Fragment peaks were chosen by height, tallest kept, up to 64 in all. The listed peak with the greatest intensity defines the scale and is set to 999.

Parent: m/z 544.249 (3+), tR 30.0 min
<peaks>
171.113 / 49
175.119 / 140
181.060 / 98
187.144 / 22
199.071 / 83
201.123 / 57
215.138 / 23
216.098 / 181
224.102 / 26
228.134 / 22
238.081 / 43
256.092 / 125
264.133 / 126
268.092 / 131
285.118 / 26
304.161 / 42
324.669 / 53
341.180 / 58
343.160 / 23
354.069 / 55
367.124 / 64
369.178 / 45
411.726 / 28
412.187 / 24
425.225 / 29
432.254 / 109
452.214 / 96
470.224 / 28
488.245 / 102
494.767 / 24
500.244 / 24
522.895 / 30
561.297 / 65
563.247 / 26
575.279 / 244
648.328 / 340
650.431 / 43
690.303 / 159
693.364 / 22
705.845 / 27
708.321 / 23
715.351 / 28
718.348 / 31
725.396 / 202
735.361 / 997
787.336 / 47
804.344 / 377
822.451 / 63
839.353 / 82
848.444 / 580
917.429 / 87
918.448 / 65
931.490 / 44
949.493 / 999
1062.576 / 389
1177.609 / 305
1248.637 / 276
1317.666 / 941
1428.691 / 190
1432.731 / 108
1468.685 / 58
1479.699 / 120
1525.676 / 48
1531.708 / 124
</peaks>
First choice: SQS(ph)ADITLSSEKER (0.99)
PTMs: phosphorylation on S3
Chemical formula: C62H108N19O30P
Calculated mass: 1629.7247 Da
Share of listed intensity explained: 64%
Cleavages seen: 12 of 13
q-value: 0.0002
Precursor neutral mass: 1629.725 Da
Stretches of unproven order: S1-Q2
Peak identities:
y1 175.119
y2 304.161
y3 432.254
y4 561.297
y5 648.328
y5²⁺ 324.669
y6 735.361
y7 848.444
y8 949.493
y9 1062.576
y10 1177.609
y11 1248.637
y12²⁺ 708.321
b2 216.098
y8-H2O 931.490
y12-H3PO4 1317.666
y13-H2O 1525.676
b2-NH3 199.071
b3-H3PO4 285.118
int(IT-CO) 187.144
int(LS) 201.123
int(IT) 215.138
int(S(ph)AD) 354.069

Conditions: Organism of origin: Carassius carassius. Proteins were digested with trypsin. Tandem mass spectra were obtained on Q Exactive.